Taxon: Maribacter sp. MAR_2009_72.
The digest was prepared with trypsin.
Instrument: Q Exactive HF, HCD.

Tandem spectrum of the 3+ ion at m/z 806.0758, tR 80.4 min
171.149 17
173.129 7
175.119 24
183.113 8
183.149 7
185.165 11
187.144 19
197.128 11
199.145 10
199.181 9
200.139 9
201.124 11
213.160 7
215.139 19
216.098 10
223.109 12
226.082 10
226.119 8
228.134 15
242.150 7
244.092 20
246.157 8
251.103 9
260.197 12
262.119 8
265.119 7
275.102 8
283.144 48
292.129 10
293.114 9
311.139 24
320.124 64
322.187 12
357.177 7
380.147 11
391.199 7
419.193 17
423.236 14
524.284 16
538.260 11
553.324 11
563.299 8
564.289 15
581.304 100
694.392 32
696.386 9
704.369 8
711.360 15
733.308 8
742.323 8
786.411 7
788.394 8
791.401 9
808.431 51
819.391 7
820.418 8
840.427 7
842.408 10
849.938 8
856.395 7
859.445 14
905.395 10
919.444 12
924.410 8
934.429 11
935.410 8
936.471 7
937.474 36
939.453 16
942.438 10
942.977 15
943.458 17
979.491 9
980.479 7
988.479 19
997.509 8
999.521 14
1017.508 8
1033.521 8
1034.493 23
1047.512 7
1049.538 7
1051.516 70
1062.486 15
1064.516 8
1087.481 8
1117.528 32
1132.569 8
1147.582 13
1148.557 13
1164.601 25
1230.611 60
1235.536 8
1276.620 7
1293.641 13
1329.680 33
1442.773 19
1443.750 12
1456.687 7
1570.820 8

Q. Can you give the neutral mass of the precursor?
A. 2415.206 Da, found by subtracting 1.00728 from the m/z and multiplying the difference by 3.

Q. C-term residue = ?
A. Arginine, written R.

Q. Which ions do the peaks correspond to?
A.
m/z 175.119: y1
m/z 246.157: y2
m/z 553.324: y5
m/z 696.386: y6
m/z 859.445: y7
m/z 988.479: y8
m/z 1117.528: y9
m/z 1230.611: y10
m/z 1329.680: y11
m/z 1442.773: y12
m/z 1570.820: y14
m/z 849.938: y16^2
m/z 942.977: y18^2
m/z 999.521: y19^2
m/z 320.124: b3
m/z 419.193: b4
m/z 842.408: y7-17
m/z 292.129: a3
m/z 391.199: a4
m/z 226.082: int. GEG-18
m/z 242.150: int. GAL
m/z 244.092: int. GEG
m/z 357.177: int. LGEG

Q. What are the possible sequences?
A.
1. DGFVLGEGAGALVLEEYE[Methyl]HAVAR, 0.90